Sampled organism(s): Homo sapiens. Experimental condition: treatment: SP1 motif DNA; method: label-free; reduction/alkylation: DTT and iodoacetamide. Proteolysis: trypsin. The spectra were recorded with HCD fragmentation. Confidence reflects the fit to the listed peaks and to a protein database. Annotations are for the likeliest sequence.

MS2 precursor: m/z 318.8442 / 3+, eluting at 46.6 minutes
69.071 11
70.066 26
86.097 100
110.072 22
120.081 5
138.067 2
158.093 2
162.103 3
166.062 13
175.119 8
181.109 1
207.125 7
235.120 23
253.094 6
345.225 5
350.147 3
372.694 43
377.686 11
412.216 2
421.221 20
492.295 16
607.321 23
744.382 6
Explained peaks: [(175.12, "y1 +R"), (345.23, "y3 +GL"), (492.30, "y4 +F"), (607.32, "y5 +D"), (744.38, "y6 +H"), (372.69, "y6++"), (421.22, "y7++ +P"), (158.09, "y1-NH3"), (412.22, "y7-H2O++"), (207.13, "internal PH-CO"), (235.12, "internal PH"), (253.09, "internal HD"), (350.15, "internal PHD"), (70.07, "P immonium"), (86.10, "L/I immonium"), (110.07, "H immonium"), (120.08, "F immonium")]
Plausible peptides:
#1 IPHDFGLR, high
Monoisotopic mass: 953.5083 Da | Mass error: +2.6 ppm | Matched intensity: 89% | Protein's organism: Homo sapiens | Observed mass: 953.511 Da